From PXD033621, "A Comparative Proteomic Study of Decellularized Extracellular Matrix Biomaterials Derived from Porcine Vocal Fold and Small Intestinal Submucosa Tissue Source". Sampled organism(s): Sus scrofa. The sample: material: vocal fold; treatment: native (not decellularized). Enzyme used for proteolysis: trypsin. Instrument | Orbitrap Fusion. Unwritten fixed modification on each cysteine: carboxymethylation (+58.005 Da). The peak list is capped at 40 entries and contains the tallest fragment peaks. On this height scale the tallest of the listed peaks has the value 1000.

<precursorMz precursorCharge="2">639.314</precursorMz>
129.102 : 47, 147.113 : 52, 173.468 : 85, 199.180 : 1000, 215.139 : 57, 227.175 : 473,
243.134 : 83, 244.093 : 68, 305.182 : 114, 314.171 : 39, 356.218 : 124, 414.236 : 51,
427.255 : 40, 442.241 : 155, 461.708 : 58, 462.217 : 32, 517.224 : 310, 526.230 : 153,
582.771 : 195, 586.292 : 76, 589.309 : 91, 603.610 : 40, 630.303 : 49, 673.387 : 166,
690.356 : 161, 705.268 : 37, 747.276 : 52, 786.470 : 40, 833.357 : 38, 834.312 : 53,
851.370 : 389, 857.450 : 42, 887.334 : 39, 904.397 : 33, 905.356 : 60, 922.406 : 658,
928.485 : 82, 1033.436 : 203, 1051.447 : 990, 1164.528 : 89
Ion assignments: 147.11 (y1 +K) | 305.18 (y3 +SA) | 442.24 (y4 +H) | 589.31 (y5 +F) | 690.36 (y6 +T) | 851.37 (y7 +C) | 922.41 (y8 +A) | 461.71 (y8^2) | 1051.45 (y9 +E) | 526.23 (y9^2) | 1164.53 (y10 +L) | 582.77 (y10^2) | 227.18 (b2 +LL) | 356.22 (b3 +E) | 427.26 (b4 +A) | 129.10 (y1-18) | 833.36 (y7-18) | 904.40 (y8-18) | 1033.44 (y9-18) | 517.22 (y9-18^2) | 199.18 (a2) | 630.30 (precursor-18^2) | 215.14 (internal-LE-28) | 243.13 (internal-LE) | 314.17 (internal-LEA)
Possible sequences:
1. LLEACTFHSAK (prob. 99%)
Intensity explained: 86%
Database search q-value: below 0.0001
Residues the ladder does not order: S9-A10